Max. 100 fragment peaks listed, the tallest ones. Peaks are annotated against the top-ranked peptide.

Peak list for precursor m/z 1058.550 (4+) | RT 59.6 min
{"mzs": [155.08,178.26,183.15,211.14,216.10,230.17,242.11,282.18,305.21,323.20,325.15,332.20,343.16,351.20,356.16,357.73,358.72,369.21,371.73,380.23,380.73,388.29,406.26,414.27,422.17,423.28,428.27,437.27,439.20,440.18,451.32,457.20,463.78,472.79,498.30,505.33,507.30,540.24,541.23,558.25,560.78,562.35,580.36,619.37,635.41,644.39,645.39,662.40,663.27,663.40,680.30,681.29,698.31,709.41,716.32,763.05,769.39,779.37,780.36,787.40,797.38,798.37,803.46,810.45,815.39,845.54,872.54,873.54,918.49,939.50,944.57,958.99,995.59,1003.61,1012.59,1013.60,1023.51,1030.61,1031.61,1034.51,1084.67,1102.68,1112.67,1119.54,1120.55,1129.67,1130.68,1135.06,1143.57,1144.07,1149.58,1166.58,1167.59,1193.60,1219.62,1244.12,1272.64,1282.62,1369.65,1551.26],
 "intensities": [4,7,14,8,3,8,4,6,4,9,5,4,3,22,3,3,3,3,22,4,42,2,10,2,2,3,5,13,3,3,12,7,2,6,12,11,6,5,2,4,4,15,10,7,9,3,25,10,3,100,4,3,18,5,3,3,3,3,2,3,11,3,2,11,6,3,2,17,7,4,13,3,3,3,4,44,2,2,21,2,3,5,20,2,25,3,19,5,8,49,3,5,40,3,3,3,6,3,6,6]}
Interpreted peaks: y1 +K[TMTpro] (451.32) | y2 +E (580.36) | y3 +E (709.41) | y4 +T (810.45) | y5 +E (939.50) | y7 +PM (1167.59) | y8 +D (1282.62) | y9 +S (1369.65) | y11^2 +K[TMTpro]D (958.99) | y12^2 +E (1023.51) | y15^2 +PGS (1144.07) | y15^3 (763.05) | y16^2 +V (1193.60) | y17^2 +T (1244.12) | y18^2 +G (1272.64) | y24^2 (1551.26) | y24^3 (1034.51) | b1 +[TMTpro]-T (406.26) | b2 +V (505.33) | b3 +G (562.35) | b4 +T (663.40) | b6 +PI (873.54) | b7 +A (944.57) | b8 +S (1031.61) | b9 +V (1130.68) | y7-H2O (1149.58) | y15-H2O^2 (1135.06) | b4-H2O (645.39) | b8-H2O (1013.60) | b9-H2O (1112.67) | a4 (635.41) | a6 (845.54) | a8 (1003.61) | a9 (1102.68) | internal PG (155.08) | internal PI-CO (183.15) | internal PI (211.14) | internal TN (216.10) | internal PGS (242.11) | internal PIA (282.18) | internal PGST (343.16) | internal GTPI (369.21) | internal PGSTN (457.20) | internal PGSTNT (558.25) | internal PGSEK[TMTpro] (803.46) | internal PGSEK[TMTpro]D (918.49) | intact tag (305.21)
Call: [TMTpro]-TVGTPIASVPGSTNTGTVPGSEK[TMTpro]DSDPMETEEK[TMTpro]
Match confidence: almost certain, 99%
Modified residues: a TMTpro tag on the N-terminus, a TMTpro tag on K23 and a TMTpro tag on K33
Molecular formula: C161[13C]21H299N39[15N]6O66S
Share of listed intensity explained: 62%
Bond coverage: 22 of 32
From protein: 26S proteasome non-ATPase regulatory subunit 1 (Psmd1, Q3TXS7)
Residues: 270-302
Measured neutral mass: 4230.171 Da
Order not fixed by the main ion series: P5-I6, P10-T15, P19-S21, K23-D24, P27-M28

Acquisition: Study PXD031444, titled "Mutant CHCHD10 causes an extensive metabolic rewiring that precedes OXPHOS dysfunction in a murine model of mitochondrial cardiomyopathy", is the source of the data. Biological source: Mus musculus. Experimental condition: material: heart. Proteolysis was carried out with trypsin. Fragmentation by HCD; spectra measured on Orbitrap Fusion Lumos.